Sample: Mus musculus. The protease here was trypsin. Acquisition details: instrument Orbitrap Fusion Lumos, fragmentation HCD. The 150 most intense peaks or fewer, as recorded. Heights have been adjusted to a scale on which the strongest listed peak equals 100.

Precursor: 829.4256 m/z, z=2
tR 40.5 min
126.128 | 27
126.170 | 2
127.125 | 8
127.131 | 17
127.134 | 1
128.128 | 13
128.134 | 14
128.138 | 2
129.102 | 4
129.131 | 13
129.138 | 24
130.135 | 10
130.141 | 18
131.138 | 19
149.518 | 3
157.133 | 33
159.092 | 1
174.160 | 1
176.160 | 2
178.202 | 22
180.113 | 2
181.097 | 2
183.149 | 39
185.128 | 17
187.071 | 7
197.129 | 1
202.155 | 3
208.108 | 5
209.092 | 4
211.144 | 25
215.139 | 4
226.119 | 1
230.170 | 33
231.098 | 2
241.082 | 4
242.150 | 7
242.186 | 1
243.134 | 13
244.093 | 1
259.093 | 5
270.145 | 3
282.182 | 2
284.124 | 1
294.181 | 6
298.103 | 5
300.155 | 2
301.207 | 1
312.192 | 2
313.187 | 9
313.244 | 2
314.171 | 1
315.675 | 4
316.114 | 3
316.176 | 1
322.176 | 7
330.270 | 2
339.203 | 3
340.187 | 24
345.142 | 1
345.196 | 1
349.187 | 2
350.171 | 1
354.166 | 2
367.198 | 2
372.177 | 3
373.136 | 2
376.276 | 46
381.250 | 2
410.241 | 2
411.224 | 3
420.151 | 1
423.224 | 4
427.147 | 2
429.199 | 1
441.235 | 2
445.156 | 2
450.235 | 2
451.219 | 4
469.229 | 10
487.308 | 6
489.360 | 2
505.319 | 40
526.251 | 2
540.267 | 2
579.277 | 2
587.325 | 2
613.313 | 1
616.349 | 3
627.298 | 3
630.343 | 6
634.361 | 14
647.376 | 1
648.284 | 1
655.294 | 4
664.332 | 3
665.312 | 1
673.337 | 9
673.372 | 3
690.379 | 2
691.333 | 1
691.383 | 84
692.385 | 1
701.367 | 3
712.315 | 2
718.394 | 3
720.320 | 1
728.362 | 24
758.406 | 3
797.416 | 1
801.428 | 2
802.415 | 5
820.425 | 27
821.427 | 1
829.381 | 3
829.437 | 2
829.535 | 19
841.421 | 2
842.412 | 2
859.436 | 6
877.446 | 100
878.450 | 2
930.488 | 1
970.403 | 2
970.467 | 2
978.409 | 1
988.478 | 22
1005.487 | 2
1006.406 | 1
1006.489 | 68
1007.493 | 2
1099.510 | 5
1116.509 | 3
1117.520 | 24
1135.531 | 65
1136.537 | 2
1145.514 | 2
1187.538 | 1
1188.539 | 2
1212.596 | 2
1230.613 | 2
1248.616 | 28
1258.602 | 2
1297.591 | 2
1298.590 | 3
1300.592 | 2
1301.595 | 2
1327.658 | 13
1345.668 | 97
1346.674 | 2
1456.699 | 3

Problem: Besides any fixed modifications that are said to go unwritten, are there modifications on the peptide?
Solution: Yes. To be listed: a TMT 6/10/11-plex tag on K13.

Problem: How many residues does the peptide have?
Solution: 13 residues long.

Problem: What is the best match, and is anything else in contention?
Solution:
* ALQPLEEGEGEEK[TMT6plex]	0.99

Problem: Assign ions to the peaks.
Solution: 126.128 = tag reporter | 127.125 = tag reporter | 127.131 = tag reporter | 127.134 = tag reporter | 128.128 = tag reporter | 128.134 = tag reporter | 128.138 = tag reporter | 129.131 = tag reporter | 129.138 = tag reporter | 130.135 = tag reporter | 130.141 = tag reporter | 131.138 = tag reporter | 157.133 = a2+ | 183.149 = int PL-CO | 185.128 = b2+ | 187.071 = int EG | 211.144 = int PL | 215.139 = int LE-CO | 226.119 = int QP | 230.170 = cleaved tag | 231.098 = int EE-CO | 241.082 = int EE-H2O | 242.150 = int LQ | 243.134 = int LE | 244.093 = int GEG | 259.093 = int EE | 298.103 = int EEG-H2O | 313.187 = b3+ | 316.114 = int EEG | 322.176 = int PLE-H2O | 339.203 = int LQP | 340.187 = int PLE | 354.166 = int LEE-H2O | 372.177 = int LEE | 373.136 = int EGEG | 376.276 = y1+ | 410.241 = b4+ | 429.199 = int LEEG | 445.156 = int EEGE | 469.229 = int PLEE | 487.308 = y2-H2O+ | 505.319 = y2+ | 526.251 = int PLEEG | 616.349 = y3-H2O+ | 634.361 = y3+ | 655.294 = int PLEEGE | 664.332 = y10-H2O++ | 673.337 = y10++ | 673.372 = y4-H2O+ | 691.383 = y4+ | 692.385 = y4+ 13C | 728.362 = y11-H2O++ | 802.415 = y5-H2O+ | 820.425 = y5+ | 821.427 = y5+ 13C | 859.436 = y6-H2O+ | 877.446 = y6+ | 878.450 = y6+ 13C | 988.478 = y7-H2O+ | 1006.489 = y7+ | 1007.493 = y7+ 13C | 1117.520 = y8-H2O+ | 1135.531 = y8+ | 1136.537 = y8+ 13C | 1230.613 = y9-H2O+ | 1248.616 = y9+ | 1327.658 = y10-H2O+ | 1345.668 = y10+ | 1346.674 = y10+ 13C | 1456.699 = y11-NH3+